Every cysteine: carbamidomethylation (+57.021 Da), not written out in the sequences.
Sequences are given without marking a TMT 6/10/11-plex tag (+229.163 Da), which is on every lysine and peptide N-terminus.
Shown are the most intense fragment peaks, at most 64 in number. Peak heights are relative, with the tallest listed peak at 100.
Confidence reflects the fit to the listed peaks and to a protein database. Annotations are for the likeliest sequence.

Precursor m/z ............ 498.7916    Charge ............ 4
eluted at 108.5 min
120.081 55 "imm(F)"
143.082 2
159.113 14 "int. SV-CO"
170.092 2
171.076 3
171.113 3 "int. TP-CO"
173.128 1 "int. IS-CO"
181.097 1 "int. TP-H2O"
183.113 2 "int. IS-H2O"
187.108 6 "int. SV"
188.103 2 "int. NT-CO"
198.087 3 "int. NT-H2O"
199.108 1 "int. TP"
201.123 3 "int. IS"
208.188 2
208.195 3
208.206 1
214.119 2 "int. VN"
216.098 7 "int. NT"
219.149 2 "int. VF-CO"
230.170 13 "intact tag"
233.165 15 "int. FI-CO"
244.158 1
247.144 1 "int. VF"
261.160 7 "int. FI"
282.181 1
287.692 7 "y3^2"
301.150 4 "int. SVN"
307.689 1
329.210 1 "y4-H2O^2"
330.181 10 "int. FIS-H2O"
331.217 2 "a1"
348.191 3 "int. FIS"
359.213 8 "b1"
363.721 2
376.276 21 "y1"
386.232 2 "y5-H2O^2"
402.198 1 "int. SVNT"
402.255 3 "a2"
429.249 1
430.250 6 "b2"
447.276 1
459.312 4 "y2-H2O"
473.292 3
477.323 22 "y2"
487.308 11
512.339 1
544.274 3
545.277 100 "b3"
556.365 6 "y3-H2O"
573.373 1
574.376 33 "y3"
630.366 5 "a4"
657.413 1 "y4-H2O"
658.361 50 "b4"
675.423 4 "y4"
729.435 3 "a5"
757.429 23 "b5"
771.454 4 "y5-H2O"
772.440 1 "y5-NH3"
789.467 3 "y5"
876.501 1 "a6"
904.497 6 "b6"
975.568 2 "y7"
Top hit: EADLVFISVNTPTK
Match confidence: secure
Mods: only the fixed ones | Chemical formula: C85[13C]8H152N18[15N]2O27 | Error: +1.4 ppm | Bonds covered: 12 of 13 | From protein: UDP-glucose 6-dehydrogenase (UGDH, O60701) | Residues: 81-94 | Protein's organism: Homo sapiens | Observed mass: 1991.137 Da | Order not shown by the fragments: S8-V9

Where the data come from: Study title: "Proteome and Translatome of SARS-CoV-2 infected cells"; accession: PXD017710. Origin (species): Homo sapiens. Sample details: run type: fraction series; material: cells; fraction: 5. Enzyme used for proteolysis: trypsin. Instrument used: Q Exactive HF. Fragmentation used: HCD.